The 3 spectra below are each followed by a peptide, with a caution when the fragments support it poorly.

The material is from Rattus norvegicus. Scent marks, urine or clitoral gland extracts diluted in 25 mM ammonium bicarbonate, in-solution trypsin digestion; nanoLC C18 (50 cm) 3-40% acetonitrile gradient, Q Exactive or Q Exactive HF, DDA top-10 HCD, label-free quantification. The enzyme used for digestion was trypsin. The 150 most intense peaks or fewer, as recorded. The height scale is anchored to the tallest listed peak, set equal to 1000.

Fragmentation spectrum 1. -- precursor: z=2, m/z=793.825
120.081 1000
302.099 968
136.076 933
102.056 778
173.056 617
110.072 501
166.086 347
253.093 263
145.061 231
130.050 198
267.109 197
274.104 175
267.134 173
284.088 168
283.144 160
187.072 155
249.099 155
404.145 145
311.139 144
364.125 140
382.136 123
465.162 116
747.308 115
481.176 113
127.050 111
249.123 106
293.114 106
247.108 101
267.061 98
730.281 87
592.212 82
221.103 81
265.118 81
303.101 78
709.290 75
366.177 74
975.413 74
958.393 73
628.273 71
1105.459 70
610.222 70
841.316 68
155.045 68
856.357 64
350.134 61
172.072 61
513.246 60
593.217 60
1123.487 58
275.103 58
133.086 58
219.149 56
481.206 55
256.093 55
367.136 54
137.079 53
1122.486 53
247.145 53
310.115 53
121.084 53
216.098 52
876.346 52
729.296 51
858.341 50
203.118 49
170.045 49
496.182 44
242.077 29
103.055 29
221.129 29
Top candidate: DGEYFVEHDGGNTF
Confidence in the match: high, 99%
Chemical formula: C70H91N17O26; Backbone bonds with an ion: 8 of 13; Termini: one end was not made by the enzyme; Order not fixed by the main ion series: D1-G2, H8-N12
Ions assigned:
- 102.056: immonium E
- 110.072: immonium H
- 120.081: immonium F
- 121.084: immonium F M+1
- 136.076: immonium Y
- 137.079: immonium Y M+1
- 145.061: a2
- 155.045: b2-18
- 166.086: y1
- 172.072: int(GN)
- 173.056: b2
- 187.072: int(GE)
- 216.098: int(NT)
- 219.149: int(FV-28)
- 247.145: int(FV)
- 249.099: int(EH-18)
- 249.123: y2-18
- 253.093: int(HD)
- 265.118: int(EY-28)
- 267.109: int(EH)
- 267.134: y2
- 274.104: a3
- 275.103: int(EY-18)
- 283.144: int(YF-28)
- 284.088: b3-18
- 293.114: int(EY)
- 302.099: b3
- 303.101: b3 M+1
- 310.115: int(HDG)
- 311.139: int(YF)
- 350.134: int(GEY)
- 364.125: int(EHD-18)
- 366.177: int(VEH)
- 367.136: int(HDGG)
- 382.136: int(EHD)
- 465.162: b4
- 481.206: int(VEHD)
- 513.246: int(FVEH)
- 729.296: y7-18
- 730.281: y7-17
- 747.308: y7
- 858.341: y8-18
- 876.346: y8
- 958.393: y9-17
- 975.413: y9
- 1105.459: y10-17
- 1122.486: y10
- 1123.487: y10 M+1

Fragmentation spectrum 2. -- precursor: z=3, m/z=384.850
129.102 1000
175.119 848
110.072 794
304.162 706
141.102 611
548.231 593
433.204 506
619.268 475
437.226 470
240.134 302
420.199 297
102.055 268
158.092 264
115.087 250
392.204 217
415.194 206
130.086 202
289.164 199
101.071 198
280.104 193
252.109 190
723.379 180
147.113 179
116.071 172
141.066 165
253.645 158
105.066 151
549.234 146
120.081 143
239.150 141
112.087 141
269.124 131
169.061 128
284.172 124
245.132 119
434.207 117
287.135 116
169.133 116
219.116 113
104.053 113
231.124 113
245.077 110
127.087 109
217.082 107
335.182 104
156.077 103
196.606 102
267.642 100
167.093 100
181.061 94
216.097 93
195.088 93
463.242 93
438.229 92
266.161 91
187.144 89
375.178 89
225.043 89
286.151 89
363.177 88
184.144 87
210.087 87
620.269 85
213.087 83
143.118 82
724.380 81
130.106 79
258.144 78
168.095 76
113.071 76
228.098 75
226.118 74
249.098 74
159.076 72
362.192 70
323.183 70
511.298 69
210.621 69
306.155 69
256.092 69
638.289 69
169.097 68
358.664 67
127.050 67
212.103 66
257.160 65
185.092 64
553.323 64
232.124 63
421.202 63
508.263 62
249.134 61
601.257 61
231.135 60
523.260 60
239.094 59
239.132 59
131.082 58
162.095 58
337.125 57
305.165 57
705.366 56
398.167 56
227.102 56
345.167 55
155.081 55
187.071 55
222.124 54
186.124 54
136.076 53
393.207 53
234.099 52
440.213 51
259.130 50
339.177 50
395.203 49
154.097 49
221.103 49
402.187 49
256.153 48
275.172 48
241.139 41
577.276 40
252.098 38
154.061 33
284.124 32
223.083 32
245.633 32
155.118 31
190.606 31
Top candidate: (cam)-KHGGPADEER
Confidence in the match: medium, 70%
Ions assigned:
- 102.055: immonium E
- 110.072: immonium H
- 112.087: immonium R-17
- 158.092: y1-17
- 162.095: b2^2
- 175.119: y1
- 186.124: b1
- 190.606: b3^2
- 212.103: int(GGP)
- 219.116: b4^2
- 226.118: int(GPA)
- 252.109: int(HGG)
- 259.130: b5-17^2
- 267.642: b5^2
- 284.124: int(PAD)
- 286.151: y2-18
- 287.135: y2-17
- 304.162: y2
- 305.165: y2 M+1
- 306.155: b2-17
- 323.183: b2
- 358.664: y6^2
- 362.192: b3-18
- 363.177: b3-17
- 415.194: y3-18
- 420.199: b4-17
- 421.202: b4-17 M+1
- 433.204: y3
- 434.207: y3 M+1
- 437.226: b4
- 438.229: b4 M+1
- 548.231: y4
- 549.234: y4 M+1
- 601.257: y5-18
- 619.268: y5
- 620.269: y5 M+1

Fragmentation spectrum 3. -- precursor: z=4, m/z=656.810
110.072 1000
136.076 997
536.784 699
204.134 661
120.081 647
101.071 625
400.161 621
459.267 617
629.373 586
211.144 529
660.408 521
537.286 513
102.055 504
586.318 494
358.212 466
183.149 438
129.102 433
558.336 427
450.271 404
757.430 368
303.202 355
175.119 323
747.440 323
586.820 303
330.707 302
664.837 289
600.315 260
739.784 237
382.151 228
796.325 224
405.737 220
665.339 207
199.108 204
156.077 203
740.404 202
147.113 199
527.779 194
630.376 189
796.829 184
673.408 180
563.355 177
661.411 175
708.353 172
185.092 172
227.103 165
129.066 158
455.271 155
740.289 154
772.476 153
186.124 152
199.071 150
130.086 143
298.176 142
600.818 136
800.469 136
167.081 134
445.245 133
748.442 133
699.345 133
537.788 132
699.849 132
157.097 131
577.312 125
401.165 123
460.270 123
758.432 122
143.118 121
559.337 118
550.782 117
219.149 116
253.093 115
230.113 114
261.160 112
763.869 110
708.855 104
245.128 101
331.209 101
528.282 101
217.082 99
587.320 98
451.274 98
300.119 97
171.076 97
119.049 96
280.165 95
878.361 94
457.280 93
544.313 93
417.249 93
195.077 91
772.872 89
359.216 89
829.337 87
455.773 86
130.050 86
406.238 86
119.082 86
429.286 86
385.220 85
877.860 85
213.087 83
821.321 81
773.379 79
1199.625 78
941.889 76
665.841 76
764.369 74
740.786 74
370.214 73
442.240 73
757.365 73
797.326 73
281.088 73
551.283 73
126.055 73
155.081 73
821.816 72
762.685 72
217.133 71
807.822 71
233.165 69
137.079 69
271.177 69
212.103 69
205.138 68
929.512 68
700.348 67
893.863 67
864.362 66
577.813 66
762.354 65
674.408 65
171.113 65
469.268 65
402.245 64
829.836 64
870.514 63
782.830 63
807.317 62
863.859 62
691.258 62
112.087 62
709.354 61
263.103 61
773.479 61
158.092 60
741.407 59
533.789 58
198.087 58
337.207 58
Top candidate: LPEGTTYEEYLGAEYLQAVGNIR with a calcium ion in place of two protons (+37.947 Da) (unlocalised)
Confidence in the match: low, 40%
Ions assigned:
- 101.071: immonium Q
- 102.055: immonium E
- 112.087: immonium R-17
- 136.076: immonium Y
- 137.079: immonium Y M+1
- 158.092: y1-17
- 175.119: y1
- 183.149: a2
- 211.144: b2
- 271.177: y2-17
- 385.220: y3-17
- 402.245: y3
- 442.240: y4-17
- 459.267: y4
- 460.270: y4 M+1
- 558.336: y5
- 559.337: y5 M+1
- 629.373: y6
- 630.376: y6 M+1
- 740.404: y7-17
- 741.407: y7-17 M+1
- 757.430: y7
- 758.432: y7 M+1
- 870.514: y8